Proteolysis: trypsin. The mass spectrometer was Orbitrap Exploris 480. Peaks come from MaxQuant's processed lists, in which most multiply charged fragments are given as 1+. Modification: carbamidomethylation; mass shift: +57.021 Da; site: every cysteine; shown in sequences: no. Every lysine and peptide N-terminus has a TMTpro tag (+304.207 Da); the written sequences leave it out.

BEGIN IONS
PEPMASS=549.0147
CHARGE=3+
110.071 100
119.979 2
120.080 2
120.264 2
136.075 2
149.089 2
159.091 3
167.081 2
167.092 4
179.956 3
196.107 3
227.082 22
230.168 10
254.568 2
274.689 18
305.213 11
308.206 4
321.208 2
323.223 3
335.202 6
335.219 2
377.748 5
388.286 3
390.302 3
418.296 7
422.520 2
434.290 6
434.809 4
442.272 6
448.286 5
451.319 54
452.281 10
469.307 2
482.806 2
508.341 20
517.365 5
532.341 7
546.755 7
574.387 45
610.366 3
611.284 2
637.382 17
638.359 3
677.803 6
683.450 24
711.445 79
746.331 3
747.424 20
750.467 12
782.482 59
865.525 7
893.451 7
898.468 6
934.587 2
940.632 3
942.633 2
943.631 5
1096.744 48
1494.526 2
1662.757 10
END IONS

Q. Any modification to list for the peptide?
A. No, nothing to report.

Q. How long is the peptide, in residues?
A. 10 residues in total.

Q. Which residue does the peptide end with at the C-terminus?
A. K, lysine.

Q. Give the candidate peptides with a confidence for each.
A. LVGHALIEGK 99%

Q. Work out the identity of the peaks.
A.
- 110.071: imm. H
- 305.213: whole tag
- 390.302: a1
- 418.296: b1
- 434.290: y1-NH3
- 448.286: b6++
- 451.319: y1
- 508.341: y2
- 517.365: b2
- 574.387: b3
- 637.382: y3
- 683.450: a4
- 711.445: b4
- 750.467: y4
- 782.482: b5
- 934.587: y6

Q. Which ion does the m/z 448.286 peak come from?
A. The peak at m/z 448.286 is b6++: the first 6 residues (LVGHAL), charge 2+.

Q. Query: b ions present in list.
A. b1, b2, b3, b4, b5 and b6.